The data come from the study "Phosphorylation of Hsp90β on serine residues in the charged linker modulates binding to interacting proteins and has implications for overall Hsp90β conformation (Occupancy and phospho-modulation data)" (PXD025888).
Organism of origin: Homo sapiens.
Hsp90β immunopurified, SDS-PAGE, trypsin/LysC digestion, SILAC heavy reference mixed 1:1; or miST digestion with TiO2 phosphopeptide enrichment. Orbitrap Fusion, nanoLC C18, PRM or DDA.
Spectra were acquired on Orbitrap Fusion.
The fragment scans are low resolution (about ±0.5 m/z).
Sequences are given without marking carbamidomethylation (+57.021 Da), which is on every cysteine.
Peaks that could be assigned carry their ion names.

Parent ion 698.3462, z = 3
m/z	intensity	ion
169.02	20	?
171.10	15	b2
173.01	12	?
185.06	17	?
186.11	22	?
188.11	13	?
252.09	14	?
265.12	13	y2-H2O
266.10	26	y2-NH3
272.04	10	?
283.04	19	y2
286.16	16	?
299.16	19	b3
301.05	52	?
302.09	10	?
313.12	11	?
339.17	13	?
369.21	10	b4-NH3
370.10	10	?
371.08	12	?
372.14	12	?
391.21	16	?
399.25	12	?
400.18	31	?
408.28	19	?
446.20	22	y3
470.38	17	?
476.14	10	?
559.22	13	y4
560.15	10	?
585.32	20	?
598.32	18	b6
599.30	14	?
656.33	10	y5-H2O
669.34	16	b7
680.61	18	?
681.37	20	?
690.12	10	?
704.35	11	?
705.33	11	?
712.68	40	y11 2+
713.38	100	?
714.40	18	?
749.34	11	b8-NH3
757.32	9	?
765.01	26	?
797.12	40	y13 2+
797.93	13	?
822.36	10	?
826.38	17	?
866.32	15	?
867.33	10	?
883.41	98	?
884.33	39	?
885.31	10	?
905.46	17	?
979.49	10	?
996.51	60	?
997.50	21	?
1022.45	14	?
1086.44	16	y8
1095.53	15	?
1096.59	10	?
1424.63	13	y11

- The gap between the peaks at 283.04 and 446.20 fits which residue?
  A gap of 163.16 fits tyrosine (Y), residue mass 163.06.

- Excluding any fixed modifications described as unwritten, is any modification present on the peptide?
  Yes, the peptide bears oxidation on M13 and a heavy SILAC label on K18.

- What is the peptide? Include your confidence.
  1. LGQSDPAPLQHQM[Oxidation]DIYQK[Label:13C(6)15N(2)] [99%]

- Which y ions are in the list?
  y2, y3, y4, y8, y11 and y13.

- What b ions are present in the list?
  b2, b3, b6 and b7.